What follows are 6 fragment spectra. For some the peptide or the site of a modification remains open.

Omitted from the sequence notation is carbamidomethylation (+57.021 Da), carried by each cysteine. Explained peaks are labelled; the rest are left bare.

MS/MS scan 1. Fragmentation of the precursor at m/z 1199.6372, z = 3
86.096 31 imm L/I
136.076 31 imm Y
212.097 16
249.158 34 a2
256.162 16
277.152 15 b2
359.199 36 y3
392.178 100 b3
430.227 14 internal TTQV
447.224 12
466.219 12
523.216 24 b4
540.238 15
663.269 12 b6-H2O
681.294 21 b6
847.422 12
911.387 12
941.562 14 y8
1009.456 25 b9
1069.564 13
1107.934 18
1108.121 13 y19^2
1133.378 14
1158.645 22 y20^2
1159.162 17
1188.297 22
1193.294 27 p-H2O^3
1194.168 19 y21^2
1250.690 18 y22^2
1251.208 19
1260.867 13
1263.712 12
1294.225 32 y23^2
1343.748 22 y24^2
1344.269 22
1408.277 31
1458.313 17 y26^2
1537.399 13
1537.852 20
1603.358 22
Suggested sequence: YLDMGTTQVSLATIESILMMTLELEKLVLPSR selected as M+1 55% / YLDMGTTQ(deam)VSLATIESILMMTLELEKLVLPSR 30%

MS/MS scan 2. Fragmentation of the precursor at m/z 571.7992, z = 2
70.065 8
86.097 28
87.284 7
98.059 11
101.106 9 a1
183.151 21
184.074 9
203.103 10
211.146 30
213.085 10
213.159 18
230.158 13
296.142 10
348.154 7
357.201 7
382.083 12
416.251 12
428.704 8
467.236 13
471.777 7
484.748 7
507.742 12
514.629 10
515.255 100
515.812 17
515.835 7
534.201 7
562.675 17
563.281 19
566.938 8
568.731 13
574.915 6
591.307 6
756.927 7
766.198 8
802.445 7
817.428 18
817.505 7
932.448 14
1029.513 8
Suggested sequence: KNESGTKYSK selected as M+1 60%

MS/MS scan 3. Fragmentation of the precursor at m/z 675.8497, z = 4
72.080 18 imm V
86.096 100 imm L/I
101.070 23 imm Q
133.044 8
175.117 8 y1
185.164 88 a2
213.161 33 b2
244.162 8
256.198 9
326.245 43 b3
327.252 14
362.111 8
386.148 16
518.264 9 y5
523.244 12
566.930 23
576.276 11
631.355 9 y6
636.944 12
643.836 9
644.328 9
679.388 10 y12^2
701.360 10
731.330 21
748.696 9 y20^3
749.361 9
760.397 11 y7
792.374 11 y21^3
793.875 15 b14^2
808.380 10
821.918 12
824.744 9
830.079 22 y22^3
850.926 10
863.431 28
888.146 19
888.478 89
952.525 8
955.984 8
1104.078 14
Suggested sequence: IVLMPVHTDADIDKIQLEIQAGSR plus a potassium ion in place of a proton (+37.956 Da), site not determined 40%

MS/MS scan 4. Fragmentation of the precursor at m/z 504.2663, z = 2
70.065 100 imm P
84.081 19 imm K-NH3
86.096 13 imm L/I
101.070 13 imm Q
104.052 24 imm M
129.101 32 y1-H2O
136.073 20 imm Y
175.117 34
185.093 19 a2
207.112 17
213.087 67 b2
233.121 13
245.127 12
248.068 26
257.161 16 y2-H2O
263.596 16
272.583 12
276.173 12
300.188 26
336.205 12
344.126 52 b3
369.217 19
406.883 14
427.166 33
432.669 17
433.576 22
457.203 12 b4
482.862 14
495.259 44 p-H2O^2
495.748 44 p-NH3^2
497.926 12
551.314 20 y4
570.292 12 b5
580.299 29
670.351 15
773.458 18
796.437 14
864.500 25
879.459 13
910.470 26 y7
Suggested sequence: PDMILYQK 95%

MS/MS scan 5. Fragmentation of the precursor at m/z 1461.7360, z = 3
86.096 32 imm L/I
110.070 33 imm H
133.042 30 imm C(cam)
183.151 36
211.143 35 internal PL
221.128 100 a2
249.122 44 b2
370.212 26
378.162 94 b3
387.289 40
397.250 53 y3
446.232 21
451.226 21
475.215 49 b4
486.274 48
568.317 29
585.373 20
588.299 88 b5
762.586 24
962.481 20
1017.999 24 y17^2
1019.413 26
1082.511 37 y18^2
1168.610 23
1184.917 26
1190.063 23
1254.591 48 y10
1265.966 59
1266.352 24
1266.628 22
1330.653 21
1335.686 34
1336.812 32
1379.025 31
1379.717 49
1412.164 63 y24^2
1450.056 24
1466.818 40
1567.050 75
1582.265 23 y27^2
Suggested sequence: TFEPLPFLQFINLGCN(deam)LLTELSFGTFQAWHGMQFLHK 65% / TFEPLPFLQFINLGCNLLTELSFGTFQ(deam)AWHGMQFLHK 10% / TFEPLPFLQFINLGCNLLTELSFGTFQAWHGMQFLHK selected as M+1 5%

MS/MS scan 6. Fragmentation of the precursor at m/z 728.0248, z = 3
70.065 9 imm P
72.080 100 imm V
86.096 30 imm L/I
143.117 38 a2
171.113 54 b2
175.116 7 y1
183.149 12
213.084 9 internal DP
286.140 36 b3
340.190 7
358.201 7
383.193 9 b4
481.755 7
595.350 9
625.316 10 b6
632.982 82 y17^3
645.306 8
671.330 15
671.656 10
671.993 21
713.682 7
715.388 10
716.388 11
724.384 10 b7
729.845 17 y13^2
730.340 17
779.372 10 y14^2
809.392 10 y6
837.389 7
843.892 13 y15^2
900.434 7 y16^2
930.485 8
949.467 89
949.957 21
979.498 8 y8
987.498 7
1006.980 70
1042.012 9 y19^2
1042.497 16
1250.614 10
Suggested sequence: VADPIEVGIAAEGLQEMFVR and a potassium ion in place of a proton (+37.956 Da), position not fixed by the fragments 90%

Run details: The proteins underwent trypsin digestion. Ions fragmented via CID.